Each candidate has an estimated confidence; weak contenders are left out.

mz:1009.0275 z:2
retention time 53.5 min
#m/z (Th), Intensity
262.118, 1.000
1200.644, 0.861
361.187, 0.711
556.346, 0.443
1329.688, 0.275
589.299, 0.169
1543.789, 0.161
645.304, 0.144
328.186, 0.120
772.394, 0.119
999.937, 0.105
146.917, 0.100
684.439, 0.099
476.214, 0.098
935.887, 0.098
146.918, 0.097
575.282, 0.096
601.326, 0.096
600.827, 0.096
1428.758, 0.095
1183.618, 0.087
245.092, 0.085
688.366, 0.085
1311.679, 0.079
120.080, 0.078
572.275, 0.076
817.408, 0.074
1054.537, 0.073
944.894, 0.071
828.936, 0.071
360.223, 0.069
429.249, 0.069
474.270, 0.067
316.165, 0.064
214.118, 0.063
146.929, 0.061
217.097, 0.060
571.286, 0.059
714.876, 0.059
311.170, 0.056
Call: no peptide assigned
Precursor neutral mass: 2016.040 Da

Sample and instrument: Recorded for this sample: organism: Aurantiochytrium limacinum; strain: ATCC MYA-1381. The protease here was trypsin. MS/MS on Orbitrap Fusion Lumos, fragmentation by HCD.